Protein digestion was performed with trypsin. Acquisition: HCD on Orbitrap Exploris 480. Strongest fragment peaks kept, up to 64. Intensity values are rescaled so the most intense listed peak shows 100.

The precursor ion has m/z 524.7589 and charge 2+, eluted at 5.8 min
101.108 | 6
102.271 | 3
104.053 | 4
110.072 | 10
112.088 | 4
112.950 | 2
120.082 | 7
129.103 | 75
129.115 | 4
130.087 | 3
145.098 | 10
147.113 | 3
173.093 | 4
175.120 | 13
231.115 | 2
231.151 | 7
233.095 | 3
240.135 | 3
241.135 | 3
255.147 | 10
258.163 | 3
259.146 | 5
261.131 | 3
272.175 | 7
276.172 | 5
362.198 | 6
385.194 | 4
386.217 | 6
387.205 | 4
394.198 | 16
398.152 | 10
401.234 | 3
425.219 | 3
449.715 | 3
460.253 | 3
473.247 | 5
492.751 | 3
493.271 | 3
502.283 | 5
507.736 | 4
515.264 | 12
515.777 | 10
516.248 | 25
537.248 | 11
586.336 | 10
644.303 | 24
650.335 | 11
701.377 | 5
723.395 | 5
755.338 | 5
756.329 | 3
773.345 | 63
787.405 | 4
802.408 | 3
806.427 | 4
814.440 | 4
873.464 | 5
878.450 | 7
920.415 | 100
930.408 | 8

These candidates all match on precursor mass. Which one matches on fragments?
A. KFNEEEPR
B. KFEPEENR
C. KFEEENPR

Answer: C (KFEEENPR). The b and y ions that match come to 5 for A, 5 for B and 8 for C.

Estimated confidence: 0.99
Labelled peaks: 101.11 (a1), 112.09 (imm(R-NH3)), 120.08 (imm(F)), 129.12 (imm(R)), 175.12 (y1), 255.15 (y2-NH3), 258.16 (b2-H2O), 259.15 (b2-NH3), 272.18 (y2), 276.17 (b2), 386.22 (y3), 387.21 (b3-H2O), 515.26 (y4), 516.25 (precursor-NH3 2+), 644.30 (y5), 755.34 (y6-H2O), 773.35 (y6), 920.42 (y7)